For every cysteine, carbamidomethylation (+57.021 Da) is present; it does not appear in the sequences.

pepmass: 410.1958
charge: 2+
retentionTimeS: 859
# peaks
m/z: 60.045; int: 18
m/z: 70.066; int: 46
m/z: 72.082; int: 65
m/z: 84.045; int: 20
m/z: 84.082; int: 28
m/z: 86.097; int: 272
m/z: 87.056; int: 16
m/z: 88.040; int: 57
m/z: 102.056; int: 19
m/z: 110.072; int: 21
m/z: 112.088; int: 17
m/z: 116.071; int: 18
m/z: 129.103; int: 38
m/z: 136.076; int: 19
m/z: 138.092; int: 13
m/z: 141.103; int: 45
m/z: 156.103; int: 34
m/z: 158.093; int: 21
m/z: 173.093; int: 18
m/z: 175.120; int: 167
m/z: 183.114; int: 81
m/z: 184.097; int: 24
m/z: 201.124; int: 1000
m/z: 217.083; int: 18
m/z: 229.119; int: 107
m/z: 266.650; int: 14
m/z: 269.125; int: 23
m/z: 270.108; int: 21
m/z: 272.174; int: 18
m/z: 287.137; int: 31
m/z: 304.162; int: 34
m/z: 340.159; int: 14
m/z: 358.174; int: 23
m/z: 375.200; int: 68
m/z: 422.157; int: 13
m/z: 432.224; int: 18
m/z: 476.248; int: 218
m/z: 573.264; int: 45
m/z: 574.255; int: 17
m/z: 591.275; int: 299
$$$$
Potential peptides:
1. DLDTAER 99%
Modifications: none
Chemical formula: C32H54N10O15
Calculated mass: 818.3770 Da
Mass error: +0.0 ppm
Bonds covered: 5 of 6
Protein match: PCI domain-containing protein (FUG_LOCUS562642, A0A2H3GXR5)
Observed mass: 818.377 Da
Order not fixed by the main ion series: D1-L2
Assignments: 175.120: y1, 304.162: y2, 375.200: y3, 476.248: y4, 591.275: y5, 229.119: b2, 158.093: y1-NH3, 287.137: y2-NH3, 358.174: y3-NH3, 573.264: y5-H2O, 88.040: a1, 201.124: a2, 173.093: internal TA, 217.083: internal DT, 84.045: immonium E-H2O, 86.097: immonium L/I, 102.056: immonium E, 112.088: immonium R-NH3

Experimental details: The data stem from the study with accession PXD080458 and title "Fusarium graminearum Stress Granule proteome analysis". The biological source of the sample is Fusarium graminearum. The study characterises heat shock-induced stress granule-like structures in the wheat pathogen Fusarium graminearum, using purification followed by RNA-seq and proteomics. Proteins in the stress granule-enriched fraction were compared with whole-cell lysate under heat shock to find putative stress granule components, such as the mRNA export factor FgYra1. The sample: extract: stress granule-enriched fraction. The protein sample was treated with trypsin for digestion. Measurements were performed with Q Exactive as the instrument.